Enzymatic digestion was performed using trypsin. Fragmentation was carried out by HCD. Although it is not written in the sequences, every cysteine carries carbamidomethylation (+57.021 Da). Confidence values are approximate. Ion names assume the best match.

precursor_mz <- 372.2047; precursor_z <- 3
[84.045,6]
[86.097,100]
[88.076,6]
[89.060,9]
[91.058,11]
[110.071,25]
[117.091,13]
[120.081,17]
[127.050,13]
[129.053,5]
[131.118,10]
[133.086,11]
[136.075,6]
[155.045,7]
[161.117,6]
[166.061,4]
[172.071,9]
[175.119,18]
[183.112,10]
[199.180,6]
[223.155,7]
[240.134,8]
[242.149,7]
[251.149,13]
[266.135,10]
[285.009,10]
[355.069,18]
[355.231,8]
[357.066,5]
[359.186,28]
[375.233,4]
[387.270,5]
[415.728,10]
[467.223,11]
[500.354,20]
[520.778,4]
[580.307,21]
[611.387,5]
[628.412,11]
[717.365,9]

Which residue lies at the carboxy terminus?
Arginine, R.

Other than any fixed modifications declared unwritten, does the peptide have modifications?
No, nothing to report.

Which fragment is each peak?
175.12 y1 +R
467.22 y3 +YE
580.31 y4 +L
717.37 y5 +H
359.19 y5++
415.73 y6++ +L
172.07 b2 +GN
520.78 y8-NH3++
155.05 b2-NH3
223.16 int LH-CO
251.15 int LH
84.05 Imm-E-H2O
86.10 Imm-L/I
110.07 Imm-H
136.08 Imm-Y

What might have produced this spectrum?
GNILHLYER [high]

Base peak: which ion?
m/z 86.097 represents Imm-L/I, namely the immonium ion of leucine or isoleucine.

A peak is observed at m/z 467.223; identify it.
m/z 467.223 is y3: the last 3 residues (YER), charge 1+.